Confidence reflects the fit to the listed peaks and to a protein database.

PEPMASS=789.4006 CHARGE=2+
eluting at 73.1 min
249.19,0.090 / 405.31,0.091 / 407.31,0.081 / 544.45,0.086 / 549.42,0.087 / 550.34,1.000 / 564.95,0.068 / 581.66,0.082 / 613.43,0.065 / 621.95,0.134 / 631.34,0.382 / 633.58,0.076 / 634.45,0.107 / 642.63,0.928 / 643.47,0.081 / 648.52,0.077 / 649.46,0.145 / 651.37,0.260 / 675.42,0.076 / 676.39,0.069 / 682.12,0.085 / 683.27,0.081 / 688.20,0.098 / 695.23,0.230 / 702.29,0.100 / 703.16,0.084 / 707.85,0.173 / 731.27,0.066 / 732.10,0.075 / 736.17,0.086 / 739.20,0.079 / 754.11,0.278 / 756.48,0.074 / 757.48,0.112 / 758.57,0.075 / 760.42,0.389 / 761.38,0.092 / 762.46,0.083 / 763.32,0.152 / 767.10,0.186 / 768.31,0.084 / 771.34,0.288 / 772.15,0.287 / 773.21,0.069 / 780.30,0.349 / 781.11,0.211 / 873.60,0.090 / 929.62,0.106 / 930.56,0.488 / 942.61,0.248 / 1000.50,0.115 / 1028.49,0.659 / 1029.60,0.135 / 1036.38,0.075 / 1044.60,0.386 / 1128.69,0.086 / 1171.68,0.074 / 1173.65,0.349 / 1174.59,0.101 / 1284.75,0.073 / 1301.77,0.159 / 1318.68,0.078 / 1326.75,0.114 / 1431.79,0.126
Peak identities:
249.19  a2
405.31  b3
407.31  y3
544.45  y4
613.43  y5-H2O
631.34  y5 or b5-NH3
648.52  b5
760.42  y6
761.38  y6 M+1
780.30  prec-H2O(2+)
873.60  y7
930.56  y8
1044.60  y9
1171.68  b10
1173.65  y10
1174.59  y10 M+1
1284.75  y11-NH3
1301.77  y11
1318.68  b11
1431.79  b12
Candidates, best first:
1. YLQENGIESHFIK, probability 99%
Modifications: none; Molecular formula: C72H108N18O22; Monoisotopic mass: 1576.7886 Da; Share of listed intensity explained: 32%; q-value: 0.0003; Organism: Staphylococcus aureus; Residues whose order the peaks leave open: Y1-L2, E8-S9

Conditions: The sample derives from Staphylococcus aureus subsp. aureus str. Newman. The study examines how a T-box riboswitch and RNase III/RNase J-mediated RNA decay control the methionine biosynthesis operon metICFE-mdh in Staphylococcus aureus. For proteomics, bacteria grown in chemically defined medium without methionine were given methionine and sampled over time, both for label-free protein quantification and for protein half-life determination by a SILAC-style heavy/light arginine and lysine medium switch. enzyme=trypsin. Frag. method: CID. Low-resolution MS/MS; allow 0.5 m/z on fragment masses.